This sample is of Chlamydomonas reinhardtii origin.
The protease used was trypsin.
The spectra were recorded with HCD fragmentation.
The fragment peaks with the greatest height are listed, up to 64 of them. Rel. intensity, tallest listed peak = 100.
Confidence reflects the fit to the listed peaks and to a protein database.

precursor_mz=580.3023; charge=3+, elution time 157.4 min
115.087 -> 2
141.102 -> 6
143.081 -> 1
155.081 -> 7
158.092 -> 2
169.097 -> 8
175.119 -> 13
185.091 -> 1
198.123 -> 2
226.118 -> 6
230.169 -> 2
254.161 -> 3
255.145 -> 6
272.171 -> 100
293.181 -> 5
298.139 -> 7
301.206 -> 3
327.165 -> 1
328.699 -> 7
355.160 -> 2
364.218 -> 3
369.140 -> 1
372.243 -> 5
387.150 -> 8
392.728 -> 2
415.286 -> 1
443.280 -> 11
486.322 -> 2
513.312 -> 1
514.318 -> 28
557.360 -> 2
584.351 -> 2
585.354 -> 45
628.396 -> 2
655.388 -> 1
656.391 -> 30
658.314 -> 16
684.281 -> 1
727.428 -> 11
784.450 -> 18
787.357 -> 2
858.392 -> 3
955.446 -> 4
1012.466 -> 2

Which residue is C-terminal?
Arginine, symbol R.

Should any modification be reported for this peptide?
Yes. To report: a TMT 6/10/11-plex tag on the N-terminus.

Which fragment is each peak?
y1 at 175.119, y2 at 272.171, y6 at 658.314, y7 at 787.357, y8 at 858.392, y9 at 955.446, y10 at 1012.466, b1 at 301.206, b2 at 372.243, b3 at 443.280, b4 at 514.318, b5 at 585.354, b6 at 656.391, b7 at 727.428, b8 at 784.450, y1-NH3 at 158.092, y2-H2O at 254.161, y2-NH3 at 255.145, a3 at 415.286, a4 at 486.322, a5 at 557.360, a6 at 628.396, internal-AA-CO at 115.087, internal-PA-CO at 141.102, internal-AA at 143.081, internal-GP at 155.081, internal-PA at 169.097, internal-PS at 185.091, internal-AGP at 226.118, internal-PAE at 298.139, internal-GPAE at 355.160, internal-PSSD at 387.150, tag ion at 230.169

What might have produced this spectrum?
[TMT6plex]-AAAAAAAGPAEPSSDPR
Assignment confidence: 99%

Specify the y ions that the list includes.
y1, y2, y6, y7, y8, y9 and y10.

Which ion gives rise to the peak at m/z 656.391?
mz=656.391; ion=b6; description=the first 6 residues (AAAAAA), charge 1+

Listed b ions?
b1, b2, b3, b4, b5, b6, b7 and b8.

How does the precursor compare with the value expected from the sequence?
Calculated m/z: 580.3022; error: +0.1 ppm.